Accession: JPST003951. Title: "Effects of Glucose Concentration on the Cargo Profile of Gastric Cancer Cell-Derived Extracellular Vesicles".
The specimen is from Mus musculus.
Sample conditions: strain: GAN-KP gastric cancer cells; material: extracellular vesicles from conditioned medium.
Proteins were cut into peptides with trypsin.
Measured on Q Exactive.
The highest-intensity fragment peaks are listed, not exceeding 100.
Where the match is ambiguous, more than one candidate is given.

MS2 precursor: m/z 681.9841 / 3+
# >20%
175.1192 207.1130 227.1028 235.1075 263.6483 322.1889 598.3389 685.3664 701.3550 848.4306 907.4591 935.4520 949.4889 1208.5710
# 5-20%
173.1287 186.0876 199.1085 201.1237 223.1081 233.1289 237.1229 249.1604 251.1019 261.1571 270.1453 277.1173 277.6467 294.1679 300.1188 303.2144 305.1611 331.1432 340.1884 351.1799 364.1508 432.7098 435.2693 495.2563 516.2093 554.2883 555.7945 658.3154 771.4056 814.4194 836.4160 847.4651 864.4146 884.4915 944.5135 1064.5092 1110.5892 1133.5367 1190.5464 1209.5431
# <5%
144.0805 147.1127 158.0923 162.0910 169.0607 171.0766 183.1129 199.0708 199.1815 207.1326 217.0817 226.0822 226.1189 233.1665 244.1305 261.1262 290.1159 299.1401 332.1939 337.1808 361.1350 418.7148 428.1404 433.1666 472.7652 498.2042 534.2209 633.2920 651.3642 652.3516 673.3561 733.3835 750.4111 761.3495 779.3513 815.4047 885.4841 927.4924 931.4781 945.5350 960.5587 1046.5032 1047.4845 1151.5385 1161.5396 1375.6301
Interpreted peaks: y(1) +R at 175.1192, y(2) +F at 322.1889, y(3) +I at 435.2693, y(4) +Y at 598.3389, y(5) +S at 685.3664, y(6) +Y at 848.4306, y(7) +T at 949.4889, y(8) +D at 1064.5092, y(9) +S at 1151.5385, y(10) +G at 1208.5710, b(2) +SF at 235.1075, b(3) +E at 364.1508, y(1)-NH3 at 158.0923, y(2)-NH3 at 305.1611, y(7)-H2O at 931.4781, y(8)-H2O at 1046.5032, y(8)-NH3 at 1047.4845, y(9)-H2O at 1133.5367, y(10)-H2O at 1190.5464, y(12)-H2O at 1375.6301, b(4)-H2O at 433.1666, b(5)-H2O at 534.2209, b(6)-H2O at 633.2920, a(2) at 207.1130, internal TV-CO at 173.1287, internal TV-H2O at 183.1129, internal GQ at 186.0876, internal ES-H2O at 199.0708, internal TV at 201.1237, internal ES at 217.0817, internal YS-CO at 223.1081, internal YS at 251.1019, internal FE at 277.1173, internal GSDT at 361.1350
Ranking:
#1 SFESTVGQGSDTYSYIFR, probability 99%
Mods: none
Mass error: +4.1 ppm
Intensity explained: 50%
Bond coverage: 12 of 17
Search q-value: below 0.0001
Protein match: Cation-dependent mannose-6-phosphate receptor (M6pr, P24668)
Species: Mus musculus
Order not fixed by the main ion series: S1-F2, S4-Q8